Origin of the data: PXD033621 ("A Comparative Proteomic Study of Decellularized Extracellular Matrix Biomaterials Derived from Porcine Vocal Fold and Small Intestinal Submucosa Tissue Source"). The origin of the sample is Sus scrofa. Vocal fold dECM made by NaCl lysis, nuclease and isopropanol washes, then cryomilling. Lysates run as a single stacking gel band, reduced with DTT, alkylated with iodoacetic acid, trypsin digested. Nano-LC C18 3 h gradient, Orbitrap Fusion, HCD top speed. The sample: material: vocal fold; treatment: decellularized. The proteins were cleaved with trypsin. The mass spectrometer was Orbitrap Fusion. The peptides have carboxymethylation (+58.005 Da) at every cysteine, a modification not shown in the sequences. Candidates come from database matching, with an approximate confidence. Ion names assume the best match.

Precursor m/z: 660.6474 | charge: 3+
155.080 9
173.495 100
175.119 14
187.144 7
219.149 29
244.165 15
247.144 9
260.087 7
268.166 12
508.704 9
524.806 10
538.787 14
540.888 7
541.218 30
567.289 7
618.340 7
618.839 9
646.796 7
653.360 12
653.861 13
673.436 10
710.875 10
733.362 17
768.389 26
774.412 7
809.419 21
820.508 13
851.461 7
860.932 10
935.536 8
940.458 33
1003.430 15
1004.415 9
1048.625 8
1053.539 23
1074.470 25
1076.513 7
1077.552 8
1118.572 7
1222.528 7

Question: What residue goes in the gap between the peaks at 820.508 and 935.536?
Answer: The spacing comes out at 115.028. That corresponds to aspartate (D), residue mass 115.027.

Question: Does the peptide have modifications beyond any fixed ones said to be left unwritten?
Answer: Modifications to report: none.

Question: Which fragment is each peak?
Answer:
m/z 175.119: y1 +R
m/z 673.436: y6
m/z 820.508: y7 +F
m/z 935.536: y8 +D
m/z 1048.625: y9 +L
m/z 524.806: y9++
m/z 653.360: y12++ +AGE
m/z 710.875: y13++ +D
m/z 768.389: y14++ +D
m/z 860.932: y16++ +GQ
m/z 260.087: b3 +SGD
m/z 653.861: y12++ isotope

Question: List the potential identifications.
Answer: SGDGQDDAGELDFSGLLKR (confidence 0.99)
Likely interfering peptide: GPILMELQTYR (2+, m/z 660.85): b2 155.080, b3 268.166, y4 567.289, y6 809.419, y7 940.458, y8 1053.539